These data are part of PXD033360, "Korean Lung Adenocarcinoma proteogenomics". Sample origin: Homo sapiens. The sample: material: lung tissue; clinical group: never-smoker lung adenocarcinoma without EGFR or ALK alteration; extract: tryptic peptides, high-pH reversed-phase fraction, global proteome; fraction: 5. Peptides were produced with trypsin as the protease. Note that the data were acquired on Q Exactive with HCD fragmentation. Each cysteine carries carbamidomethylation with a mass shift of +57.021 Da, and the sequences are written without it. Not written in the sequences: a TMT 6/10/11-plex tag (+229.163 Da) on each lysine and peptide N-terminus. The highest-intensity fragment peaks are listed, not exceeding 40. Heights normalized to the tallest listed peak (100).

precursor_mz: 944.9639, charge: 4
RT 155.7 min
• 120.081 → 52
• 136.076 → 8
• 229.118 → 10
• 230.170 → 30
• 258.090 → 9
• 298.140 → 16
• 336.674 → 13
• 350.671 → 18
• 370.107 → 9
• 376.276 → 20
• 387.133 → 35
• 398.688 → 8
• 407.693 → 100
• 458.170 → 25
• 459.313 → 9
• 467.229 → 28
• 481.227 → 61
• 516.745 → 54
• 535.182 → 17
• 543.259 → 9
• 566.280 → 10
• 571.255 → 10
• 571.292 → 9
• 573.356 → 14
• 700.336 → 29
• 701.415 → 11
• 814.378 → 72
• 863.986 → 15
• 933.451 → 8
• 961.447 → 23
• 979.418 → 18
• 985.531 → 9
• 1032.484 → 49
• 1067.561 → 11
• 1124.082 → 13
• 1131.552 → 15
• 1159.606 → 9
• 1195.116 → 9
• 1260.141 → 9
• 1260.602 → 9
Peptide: EM[Oxidation]EENFAVEAANYQDTIGRLQDEIQNM[Oxidation]K
Probability correct: 0.60
Other possibilities: ADGEEPM[Oxidation]AVDGGCGDTGDWEGRWNHVKK - 0.05
Observed mass: 3775.826 Da
Peak labels under the best match:
• 120.081 → 52 immonium F
• 136.076 → 8 immonium Y
• 229.118 → 10 unknown
• 230.170 → 30 tag ion
• 258.090 → 9 unknown
• 298.140 → 16 unknown
• 336.674 → 13 unknown
• 350.671 → 18 unknown
• 370.107 → 9 unknown
• 376.276 → 20 y1
• 387.133 → 35 unknown
• 398.688 → 8 unknown
• 407.693 → 100 unknown
• 458.170 → 25 unknown
• 459.313 → 9 y2-64
• 467.229 → 28 unknown
• 481.227 → 61 unknown
• 516.745 → 54 unknown
• 535.182 → 17 unknown
• 543.259 → 9 unknown
• 566.280 → 10 unknown
• 571.255 → 10 unknown
• 571.292 → 9 b3-64
• 573.356 → 14 y3-64
• 700.336 → 29 b4-64
• 701.415 → 11 y4-64
• 814.378 → 72 b5-64
• 863.986 → 15 unknown
• 933.451 → 8 unknown
• 961.447 → 23 b6-64
• 979.418 → 18 unknown
• 985.531 → 9 unknown
• 1032.484 → 49 b7-64
• 1067.561 → 11 unknown
• 1124.082 → 13 unknown
• 1131.552 → 15 b8-64
• 1159.606 → 9 unknown
• 1195.116 → 9 unknown
• 1260.141 → 9 unknown
• 1260.602 → 9 b9-64